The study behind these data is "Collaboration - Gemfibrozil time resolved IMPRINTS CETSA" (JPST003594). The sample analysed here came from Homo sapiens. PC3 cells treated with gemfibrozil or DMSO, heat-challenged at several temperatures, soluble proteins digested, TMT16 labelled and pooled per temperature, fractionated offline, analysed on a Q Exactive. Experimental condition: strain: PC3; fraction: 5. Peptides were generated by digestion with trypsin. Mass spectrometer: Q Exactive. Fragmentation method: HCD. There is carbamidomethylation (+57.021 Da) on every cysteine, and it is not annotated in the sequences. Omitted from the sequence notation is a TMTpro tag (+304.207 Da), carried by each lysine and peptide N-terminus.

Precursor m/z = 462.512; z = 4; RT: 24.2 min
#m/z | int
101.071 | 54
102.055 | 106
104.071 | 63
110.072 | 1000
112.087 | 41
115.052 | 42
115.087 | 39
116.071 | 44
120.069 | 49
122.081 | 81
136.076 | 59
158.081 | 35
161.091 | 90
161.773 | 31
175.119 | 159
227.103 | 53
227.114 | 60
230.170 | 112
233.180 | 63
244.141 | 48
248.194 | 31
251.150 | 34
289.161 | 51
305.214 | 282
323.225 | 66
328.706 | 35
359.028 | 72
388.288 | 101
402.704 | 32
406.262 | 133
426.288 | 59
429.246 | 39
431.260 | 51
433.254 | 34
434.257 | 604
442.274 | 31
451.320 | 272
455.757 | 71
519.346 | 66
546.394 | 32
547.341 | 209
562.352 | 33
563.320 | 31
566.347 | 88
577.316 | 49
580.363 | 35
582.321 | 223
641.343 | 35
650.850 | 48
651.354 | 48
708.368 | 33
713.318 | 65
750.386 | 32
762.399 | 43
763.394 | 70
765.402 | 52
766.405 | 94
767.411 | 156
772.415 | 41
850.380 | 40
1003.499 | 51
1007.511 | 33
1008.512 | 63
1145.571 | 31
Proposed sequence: ELHSRPEQDK
Estimated probability: 99%
PTMs: only the fixed ones | Formula: C67[13C]14H133N19[15N]4O25 | Calculated mass: 1846.0194 Da | Bonds covered: 6 of 9 | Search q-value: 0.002 | Protein's organism: Homo sapiens | Specificity: one end was not made by the enzyme
Peak annotations:
mz,ion
101.071,Imm-Q
102.055,Imm-E
110.072,Imm-H
112.087,Imm-R-NH3
227.103,internal PE
244.141,internal SR
251.150,internal LH
305.214,tag ion
406.262,a1
434.257,b1
451.320,y1
455.757,b5-NH3++
519.346,a2
547.341,b2
566.347,y2
577.316,b7++
582.321,y7++
641.343,b8++
650.850,y8++
651.354,y8++ iso1